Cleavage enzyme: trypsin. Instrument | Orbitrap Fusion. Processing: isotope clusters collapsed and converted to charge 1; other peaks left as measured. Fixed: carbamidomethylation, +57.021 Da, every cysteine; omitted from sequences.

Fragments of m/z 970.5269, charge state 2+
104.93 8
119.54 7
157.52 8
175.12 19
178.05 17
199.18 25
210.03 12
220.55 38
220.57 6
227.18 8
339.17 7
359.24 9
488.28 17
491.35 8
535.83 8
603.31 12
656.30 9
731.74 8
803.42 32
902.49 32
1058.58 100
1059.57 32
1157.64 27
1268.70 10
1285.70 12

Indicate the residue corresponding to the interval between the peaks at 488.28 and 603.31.
The residue matching the gap of 115.03 is aspartate (D), residue mass 115.03.

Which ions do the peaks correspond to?
y10 at 1058.58, y8 at 902.49, y7 at 803.42, y11 at 1157.64, a2 at 199.18, y1 at 175.12, y4 at 488.28, y5 at 603.31, y12 at 1285.70, y12-NH3 at 1268.70, y3 at 359.24, b2 at 227.18

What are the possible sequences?
LIGADGQQVGVVSIDEAIR, 0.99